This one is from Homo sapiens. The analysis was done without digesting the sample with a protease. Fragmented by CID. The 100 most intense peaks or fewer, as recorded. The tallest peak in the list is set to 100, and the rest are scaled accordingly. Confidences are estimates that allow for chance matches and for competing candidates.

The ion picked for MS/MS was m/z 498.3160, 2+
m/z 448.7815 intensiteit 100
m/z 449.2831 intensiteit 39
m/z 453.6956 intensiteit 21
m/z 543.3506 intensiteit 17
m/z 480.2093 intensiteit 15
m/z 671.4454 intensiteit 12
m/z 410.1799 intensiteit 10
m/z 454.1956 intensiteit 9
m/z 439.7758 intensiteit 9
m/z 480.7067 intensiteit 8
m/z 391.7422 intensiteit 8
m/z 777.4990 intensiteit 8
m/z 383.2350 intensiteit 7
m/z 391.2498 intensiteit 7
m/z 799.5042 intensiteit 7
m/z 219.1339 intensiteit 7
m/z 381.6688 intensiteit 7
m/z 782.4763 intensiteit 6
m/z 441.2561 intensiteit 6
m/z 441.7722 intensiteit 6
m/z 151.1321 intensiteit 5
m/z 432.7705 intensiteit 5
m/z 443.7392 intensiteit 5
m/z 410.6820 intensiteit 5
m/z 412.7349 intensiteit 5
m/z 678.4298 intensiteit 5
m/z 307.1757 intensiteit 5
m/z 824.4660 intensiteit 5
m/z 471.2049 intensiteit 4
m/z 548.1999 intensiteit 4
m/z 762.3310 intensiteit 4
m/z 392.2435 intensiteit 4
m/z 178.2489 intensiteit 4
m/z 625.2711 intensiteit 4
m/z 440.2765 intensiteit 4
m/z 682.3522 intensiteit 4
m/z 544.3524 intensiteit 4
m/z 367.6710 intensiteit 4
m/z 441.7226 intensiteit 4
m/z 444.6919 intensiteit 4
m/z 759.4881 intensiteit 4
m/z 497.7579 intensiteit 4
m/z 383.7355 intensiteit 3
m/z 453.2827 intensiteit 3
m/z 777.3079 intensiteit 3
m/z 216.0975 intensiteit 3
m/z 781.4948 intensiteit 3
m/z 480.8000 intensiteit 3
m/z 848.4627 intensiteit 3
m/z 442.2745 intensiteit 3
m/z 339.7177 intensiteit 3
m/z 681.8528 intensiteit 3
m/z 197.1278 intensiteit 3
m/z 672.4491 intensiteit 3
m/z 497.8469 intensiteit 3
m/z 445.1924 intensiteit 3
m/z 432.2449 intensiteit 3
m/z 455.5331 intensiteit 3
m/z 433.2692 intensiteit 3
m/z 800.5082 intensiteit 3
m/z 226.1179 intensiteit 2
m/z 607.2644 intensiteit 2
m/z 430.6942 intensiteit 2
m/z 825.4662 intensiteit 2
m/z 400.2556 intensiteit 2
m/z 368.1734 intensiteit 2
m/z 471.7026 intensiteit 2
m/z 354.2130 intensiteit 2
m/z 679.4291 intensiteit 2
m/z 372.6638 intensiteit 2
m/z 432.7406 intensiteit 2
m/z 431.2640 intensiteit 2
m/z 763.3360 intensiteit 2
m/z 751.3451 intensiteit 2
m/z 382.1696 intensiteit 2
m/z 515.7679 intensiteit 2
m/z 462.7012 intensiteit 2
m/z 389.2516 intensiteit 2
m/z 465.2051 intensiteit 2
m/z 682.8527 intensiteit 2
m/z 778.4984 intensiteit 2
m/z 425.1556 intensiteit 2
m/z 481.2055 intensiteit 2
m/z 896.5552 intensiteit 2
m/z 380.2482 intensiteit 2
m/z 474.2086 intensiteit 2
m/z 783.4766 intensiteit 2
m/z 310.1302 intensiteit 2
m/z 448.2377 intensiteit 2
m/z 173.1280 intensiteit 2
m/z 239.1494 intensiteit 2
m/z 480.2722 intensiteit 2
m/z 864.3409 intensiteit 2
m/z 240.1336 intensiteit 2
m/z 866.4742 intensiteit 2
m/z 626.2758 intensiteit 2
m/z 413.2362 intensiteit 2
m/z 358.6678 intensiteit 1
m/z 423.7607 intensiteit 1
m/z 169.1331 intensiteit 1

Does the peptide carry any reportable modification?
No.

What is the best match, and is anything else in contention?
- VPQKPKVSL, 99%

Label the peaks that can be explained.
y2 = 219.13, y5 = 543.35, y6 = 671.45, y7 = 799.50, y7++ = 400.26, y8 = 896.56, y8++ = 448.78, b2 = 197.13, b4 = 453.28, b6 = 678.43, b6++ = 339.72, b7 = 777.50, b7++ = 389.25, b8++ = 432.77, y7-H2O = 781.49, y7-NH3 = 782.48, y7-H2O++ = 391.25, y7-NH3++ = 391.74, y8-H2O++ = 439.78, b3-H2O = 307.18, b7-H2O = 759.49, b7-H2O++ = 380.25, b8-H2O++ = 423.76, a2 = 169.13, int. PQ = 226.12, int. PQK = 354.21, y7-NH3++ 13C = 392.24, b8++ 13C = 433.27, y8-H2O++ 13C = 440.28, y8++ 13C = 449.28, y5 13C = 544.35, y6 13C = 672.45, b6 13C = 679.43, b7 13C = 778.50, y7-NH3 13C = 783.48, y7 13C = 800.51

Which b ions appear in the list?
b2, b4, b6, b7 and b8.

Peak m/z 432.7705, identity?
m/z 432.7705: b8++, the first 8 residues (VPQKPKVS), charge 2+.

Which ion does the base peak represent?
For m/z 448.7815, the assignment is y8++: the last 8 residues (PQKPKVSL), charge 2+.